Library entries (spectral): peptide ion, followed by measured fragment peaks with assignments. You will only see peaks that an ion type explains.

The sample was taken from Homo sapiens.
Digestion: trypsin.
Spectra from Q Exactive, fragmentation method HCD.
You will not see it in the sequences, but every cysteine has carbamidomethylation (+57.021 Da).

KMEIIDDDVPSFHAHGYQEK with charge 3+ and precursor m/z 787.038
129.103 (100%) [y_1-18]
136.076 (18%) [imm. Y]
197.129 (20%) [int. VP]
258.145 (26%) [y_2-18]
260.143 (18%) [b_2]
261.091 (48%) [int. ME]
276.156 (19%) [y_2]
346.089 (53%) [int. DDD]
371.175 (22%) [b_3-18]
374.175 (31%) [int. MEI]
389.185 (29%) [b_3]
445.156 (23%) [int. DDDV]
459.172 (19%) [int. IDDD]
474.276 (26%) [a_4]
485.233 (23%) [y_8^2]
502.270 (45%) [b_4]
587.359 (20%) [a_5]
615.355 (34%) [b_5]
624.300 (51%) [y_5]
650.807 (97%) [y_11^2]
700.342 (47%) [y_12^2]
730.382 (20%) [b_6]
761.358 (69%) [y_6]
815.368 (35%) [y_14^2]
832.396 (64%) [y_7]
872.883 (40%) [y_15^2]
929.423 (30%) [y_16^2]
960.434 (45%) [b_8]
969.457 (38%) [y_8]
1059.505 (27%) [b_9]
1116.517 (21%) [y_9]
1203.558 (19%) [y_10]
1300.608 (95%) [y_11]
Estimated probability: 0.99